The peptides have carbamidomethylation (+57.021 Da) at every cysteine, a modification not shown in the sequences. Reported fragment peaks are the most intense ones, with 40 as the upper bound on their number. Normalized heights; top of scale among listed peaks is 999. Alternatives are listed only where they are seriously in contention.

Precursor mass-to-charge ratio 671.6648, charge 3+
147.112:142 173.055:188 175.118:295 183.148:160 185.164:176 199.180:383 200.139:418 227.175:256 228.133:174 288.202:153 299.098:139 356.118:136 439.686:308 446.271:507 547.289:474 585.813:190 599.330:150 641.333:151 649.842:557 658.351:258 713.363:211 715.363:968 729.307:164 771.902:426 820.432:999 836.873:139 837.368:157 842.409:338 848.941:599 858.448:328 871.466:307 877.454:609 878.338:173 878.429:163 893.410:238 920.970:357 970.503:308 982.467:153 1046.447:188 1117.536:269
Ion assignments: b2 173.06, y1 175.12, y2 288.20, b4-H2O 299.10, b5-H2O 356.12, y4 446.27, y10++ 585.81, y11++ 649.84, y6 658.35, y12++ 715.36, y13++ 771.90, y14++ 820.43, y15++ 848.94, y16++ 877.45, y17++ 920.97
Assignment: GDSGGPLMQQDRLPDGTLR [confident]
Formula: C82H137N27O30S; Precursor mass error: -1.0 ppm; Explained intensity: 52%; Bond coverage: 12 of 18; Organism: Nasonia vitripennis; Neutral mass: 2011.973 Da; Residues the ladder does not order: G1-D2, Q10-L13, P14-D15, G16-T17

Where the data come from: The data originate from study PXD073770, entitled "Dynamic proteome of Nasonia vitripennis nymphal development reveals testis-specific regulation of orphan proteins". The sample originates from Nasonia vitripennis. Digestion was done with trypsin. Measurements were performed with Q Exactive HF as the instrument.